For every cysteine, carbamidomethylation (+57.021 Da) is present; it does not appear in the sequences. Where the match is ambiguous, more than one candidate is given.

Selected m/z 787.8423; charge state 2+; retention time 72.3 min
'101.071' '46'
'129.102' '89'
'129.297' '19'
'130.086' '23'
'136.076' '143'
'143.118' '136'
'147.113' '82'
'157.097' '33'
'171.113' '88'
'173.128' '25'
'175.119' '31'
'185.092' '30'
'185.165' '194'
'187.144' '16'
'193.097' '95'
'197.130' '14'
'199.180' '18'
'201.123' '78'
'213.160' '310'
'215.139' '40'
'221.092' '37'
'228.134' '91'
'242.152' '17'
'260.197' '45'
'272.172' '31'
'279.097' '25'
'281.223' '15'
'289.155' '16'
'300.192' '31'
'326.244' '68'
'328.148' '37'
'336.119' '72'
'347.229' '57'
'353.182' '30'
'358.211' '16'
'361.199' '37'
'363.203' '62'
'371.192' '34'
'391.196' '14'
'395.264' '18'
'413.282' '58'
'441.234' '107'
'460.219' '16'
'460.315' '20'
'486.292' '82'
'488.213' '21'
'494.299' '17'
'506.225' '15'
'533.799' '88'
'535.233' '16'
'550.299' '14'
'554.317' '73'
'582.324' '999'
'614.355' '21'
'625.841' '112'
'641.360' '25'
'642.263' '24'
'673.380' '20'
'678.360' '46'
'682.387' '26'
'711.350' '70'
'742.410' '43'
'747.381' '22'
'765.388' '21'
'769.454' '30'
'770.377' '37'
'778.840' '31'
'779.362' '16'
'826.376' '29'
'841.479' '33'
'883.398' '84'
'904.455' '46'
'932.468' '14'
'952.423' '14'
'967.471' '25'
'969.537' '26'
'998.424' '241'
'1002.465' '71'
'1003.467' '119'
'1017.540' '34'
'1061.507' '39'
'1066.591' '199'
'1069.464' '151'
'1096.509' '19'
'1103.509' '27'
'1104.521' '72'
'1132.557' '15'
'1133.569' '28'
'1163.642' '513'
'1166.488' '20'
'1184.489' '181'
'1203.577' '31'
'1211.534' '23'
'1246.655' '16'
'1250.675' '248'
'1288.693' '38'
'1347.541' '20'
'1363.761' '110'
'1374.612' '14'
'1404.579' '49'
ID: GLGYDAN[Deamidated]GDGCFSIK, 0.99
PTMs: deamidation on N7 | Elemental formula: C67H99N17O25S | Theoretical neutral mass: 1573.6719 Da | Error: -1.2 ppm | Matched intensity: 27% | Bond coverage: 12 of 14
Fragment assignments:
y1-H2O	129.10
y1-NH3	130.09
imm(Y)	136.08
a2	143.12
y1	147.11
b2	171.11
b3	228.13
y2	260.20
internal GYD	336.12
y3	347.23
a4	363.20
b4	391.20
b5-H2O	488.21
y4	494.30
b5	506.23
y10^2	535.23
y6	711.35
prec-H2O^2	778.84
y7	826.38
y8	883.40
y9	998.42
y10	1069.46
y11-H2O	1166.49
y11	1184.49
y12	1347.54
y13	1404.58

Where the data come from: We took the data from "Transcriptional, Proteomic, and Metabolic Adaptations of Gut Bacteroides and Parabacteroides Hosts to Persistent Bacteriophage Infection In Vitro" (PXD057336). Cleaved with trypsin. Mass spectrometer: Orbitrap Exploris 480. Fragmentation method: HCD.